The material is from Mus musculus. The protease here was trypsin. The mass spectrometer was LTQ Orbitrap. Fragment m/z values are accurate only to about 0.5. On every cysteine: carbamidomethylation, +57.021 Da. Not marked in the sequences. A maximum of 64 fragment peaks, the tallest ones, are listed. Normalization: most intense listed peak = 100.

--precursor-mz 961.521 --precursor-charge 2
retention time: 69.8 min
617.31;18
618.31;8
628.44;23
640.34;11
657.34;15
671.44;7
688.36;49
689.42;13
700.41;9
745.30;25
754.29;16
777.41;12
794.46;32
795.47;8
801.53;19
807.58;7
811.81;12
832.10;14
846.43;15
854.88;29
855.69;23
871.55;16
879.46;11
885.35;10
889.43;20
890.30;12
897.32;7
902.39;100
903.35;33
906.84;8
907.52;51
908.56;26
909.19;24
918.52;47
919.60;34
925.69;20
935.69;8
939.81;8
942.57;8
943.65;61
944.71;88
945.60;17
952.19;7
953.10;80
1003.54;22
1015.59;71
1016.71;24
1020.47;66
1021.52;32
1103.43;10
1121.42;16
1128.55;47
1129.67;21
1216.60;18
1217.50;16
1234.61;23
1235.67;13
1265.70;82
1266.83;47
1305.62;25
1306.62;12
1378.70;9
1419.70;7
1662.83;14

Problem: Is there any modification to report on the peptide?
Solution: Negative.

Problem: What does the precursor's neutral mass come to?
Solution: Result 1921.027 Da; calc: (m/z − 1.00728) × 2.

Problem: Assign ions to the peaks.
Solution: 617.31 -> y5; 618.31 -> y5 M+1; 640.34 -> b6-NH3; 657.34 -> b6; 671.44 -> y6-NH3; 688.36 -> y6; 689.42 -> y6 M+1; 777.41 -> b7-NH3; 794.46 -> b7; 795.47 -> b7 M+1; 801.53 -> y7; 832.10 -> b15 2+; 854.88 -> y15 2+; 885.35 -> y8-NH3; 889.43 -> b8-H2O; 890.30 -> b8-H2O M+1; 902.39 -> y8; 903.35 -> y8 M+1; 907.52 -> b8; 908.56 -> b8 M+1; 1003.54 -> b9-NH3; 1015.59 -> y9; 1016.71 -> y9 M+1; 1020.47 -> b9; 1021.52 -> b9 M+1; 1103.43 -> b10-H2O; 1121.42 -> b10; 1128.55 -> y10; 1129.67 -> y10 M+1; 1216.60 -> b11-H2O; 1217.50 -> b11-H2O M+1; 1234.61 -> b11; 1235.67 -> b11 M+1; 1265.70 -> y11; 1266.83 -> y11 M+1; 1305.62 -> b12; 1306.62 -> b12 M+1; 1378.70 -> y12; 1419.70 -> b13; 1662.83 -> b15

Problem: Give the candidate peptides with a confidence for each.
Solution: NVSDQIHLITLANNELK (0.99)

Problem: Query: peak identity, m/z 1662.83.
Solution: The peak at m/z 1662.83 is assigned to b15, which represents the first 15 residues (NVSDQIHLITLANNE), charge 1+.

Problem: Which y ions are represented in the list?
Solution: y5, y6, y7, y8, y9, y10, y11, y12 and y15.

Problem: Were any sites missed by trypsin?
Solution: None.